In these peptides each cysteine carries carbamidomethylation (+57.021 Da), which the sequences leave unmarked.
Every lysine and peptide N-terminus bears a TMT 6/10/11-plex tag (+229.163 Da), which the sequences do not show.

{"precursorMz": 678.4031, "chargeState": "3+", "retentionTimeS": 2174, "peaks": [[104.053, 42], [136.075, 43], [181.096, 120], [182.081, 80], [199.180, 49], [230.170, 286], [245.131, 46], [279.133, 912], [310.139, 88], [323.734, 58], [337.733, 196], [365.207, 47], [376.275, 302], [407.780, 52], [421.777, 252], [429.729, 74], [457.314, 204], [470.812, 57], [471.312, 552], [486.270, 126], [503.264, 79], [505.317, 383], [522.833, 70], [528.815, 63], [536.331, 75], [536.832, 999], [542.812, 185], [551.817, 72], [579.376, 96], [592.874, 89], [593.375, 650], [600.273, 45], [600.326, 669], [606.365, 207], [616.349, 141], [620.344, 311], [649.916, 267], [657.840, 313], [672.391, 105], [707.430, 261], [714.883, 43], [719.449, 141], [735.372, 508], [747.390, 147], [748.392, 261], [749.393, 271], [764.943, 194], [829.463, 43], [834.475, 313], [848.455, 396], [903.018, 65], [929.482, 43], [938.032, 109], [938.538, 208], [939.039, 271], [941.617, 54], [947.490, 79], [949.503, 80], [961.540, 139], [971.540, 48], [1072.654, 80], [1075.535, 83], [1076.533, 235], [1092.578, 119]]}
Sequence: SKPAVMIIDDEK (firm)
Formula: C82[13C]12H160N17[15N]3O26S
Calculated mass: 2032.1847 Da
Error: +1.4 ppm
Matched peaks: 536.832 b6 2+, 593.375 b7 2+, 471.312 b5 2+, 735.372 y4, 848.455 y5, 505.317 y2, 620.344 y3, 376.275 y1, 230.170 whole tag, 649.916 b8 2+, 707.430 b9 2+, 421.777 b4 2+, 337.733 b2 2+, 764.943 b10 2+, 961.540 y6, 1092.578 y7, 672.391 p-H2O 3+, 1072.654 b6, 941.617 b5, 245.131 int MI, 829.463 b11 2+, 104.053 immonium M

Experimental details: The sample under study is from Oceanidesulfovibrio marinus. Experimental condition: run type: fraction series; strain: CS1; material: cells. Protein digestion was performed with trypsin. Mass spectrometer: Q Exactive Plus. Fragmentation method: HCD.